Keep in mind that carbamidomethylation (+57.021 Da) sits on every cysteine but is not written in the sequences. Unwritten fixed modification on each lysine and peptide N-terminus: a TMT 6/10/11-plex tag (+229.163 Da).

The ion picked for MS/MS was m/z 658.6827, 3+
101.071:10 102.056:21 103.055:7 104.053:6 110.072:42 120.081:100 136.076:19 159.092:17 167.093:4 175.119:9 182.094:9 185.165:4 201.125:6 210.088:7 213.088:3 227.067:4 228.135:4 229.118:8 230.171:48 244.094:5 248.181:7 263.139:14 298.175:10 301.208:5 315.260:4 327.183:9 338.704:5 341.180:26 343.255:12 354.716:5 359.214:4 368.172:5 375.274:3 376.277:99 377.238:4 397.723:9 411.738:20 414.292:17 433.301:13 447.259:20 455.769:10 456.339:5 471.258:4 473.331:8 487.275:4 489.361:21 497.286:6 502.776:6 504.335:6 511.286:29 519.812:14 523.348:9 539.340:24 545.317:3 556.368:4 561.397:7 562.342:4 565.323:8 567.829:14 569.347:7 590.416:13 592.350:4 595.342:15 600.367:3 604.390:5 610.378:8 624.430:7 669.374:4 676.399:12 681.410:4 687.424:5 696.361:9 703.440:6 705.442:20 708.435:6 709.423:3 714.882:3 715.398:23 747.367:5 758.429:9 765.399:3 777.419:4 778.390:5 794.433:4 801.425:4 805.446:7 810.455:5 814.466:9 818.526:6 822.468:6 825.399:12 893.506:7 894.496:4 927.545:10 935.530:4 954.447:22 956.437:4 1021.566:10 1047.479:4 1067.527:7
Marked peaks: 175.119 -> y1, 747.367 -> y6, 1047.479 -> y8, 301.208 -> b1, 414.292 -> b2, 600.367 -> b3, 715.398 -> b4, 814.466 -> b5, 927.545 -> b6, 102.056 -> immonium E, 159.092 -> immonium W, 230.171 -> intact tag
Proposed sequence: AIWN(+0.98)VINWENVTER 0.50
Precursor neutral mass: 1973.026 Da

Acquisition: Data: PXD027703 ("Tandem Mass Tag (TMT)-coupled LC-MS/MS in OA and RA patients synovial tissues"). In terms of species, the sample is from Homo sapiens. Synovial tissue lysed in SDT buffer (SDS, Tris, DTT), trypsin digestion, TMT labelling, high pH reversed-phase fractionation into fractions, LC-MS/MS on Q Exactive. Conditions of this sample: run type: fraction series; material: synovial tissue; mixed groups: rheumatoid arthritis pools and osteoarthritis pools; extract: high pH reversed-phase peptide fraction. The protein sample was treated with trypsin for digestion. Recorded with HCD fragmentation (instrument: Q Exactive).